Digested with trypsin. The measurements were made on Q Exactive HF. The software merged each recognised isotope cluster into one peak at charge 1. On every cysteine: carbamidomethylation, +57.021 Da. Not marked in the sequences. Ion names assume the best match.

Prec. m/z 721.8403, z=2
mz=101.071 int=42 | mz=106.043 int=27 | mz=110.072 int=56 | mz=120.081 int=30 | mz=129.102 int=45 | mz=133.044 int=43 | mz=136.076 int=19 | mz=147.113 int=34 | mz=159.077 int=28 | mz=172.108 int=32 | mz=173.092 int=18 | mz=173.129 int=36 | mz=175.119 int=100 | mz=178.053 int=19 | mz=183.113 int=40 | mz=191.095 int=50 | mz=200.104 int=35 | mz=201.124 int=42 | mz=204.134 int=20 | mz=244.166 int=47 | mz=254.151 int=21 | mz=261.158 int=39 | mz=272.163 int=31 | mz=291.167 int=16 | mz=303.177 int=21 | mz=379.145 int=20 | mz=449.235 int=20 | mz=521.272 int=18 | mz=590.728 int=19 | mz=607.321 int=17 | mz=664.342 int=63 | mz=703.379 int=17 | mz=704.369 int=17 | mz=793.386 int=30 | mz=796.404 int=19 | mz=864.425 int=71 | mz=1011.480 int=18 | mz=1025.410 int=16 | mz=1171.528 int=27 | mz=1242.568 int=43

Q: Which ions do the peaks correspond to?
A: y1 at 147.11 | y2 at 244.17 | y5 at 607.32 | y6 at 664.34 | y7 at 793.39 | y8 at 864.43 | y9 at 1011.48 | y10 at 1171.53 | y11 at 1242.57 | b2 at 201.12 | b3 at 272.16 | y1-H2O at 129.10 | b2-H2O at 183.11 | b3-H2O at 254.15 | a2 at 173.13 | internal SA at 159.08 | internal ACF at 379.15 | H immonium at 110.07 | F immonium at 120.08 | C(cam) immonium at 133.04

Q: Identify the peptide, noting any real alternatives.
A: ISACFAEGPEHPK (0.99)

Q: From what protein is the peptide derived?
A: GlcNAc-binding protein A (gbpA6, A0ABY3ZBV5), residues 41 to 53.

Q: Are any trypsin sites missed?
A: None were missed.

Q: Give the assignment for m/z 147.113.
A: m/z 147.113 corresponds to y1, i.e. the last residue (K), charge 1+.

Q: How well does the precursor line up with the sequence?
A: Calculated m/z 721.8403 implies an error of 0.0 ppm.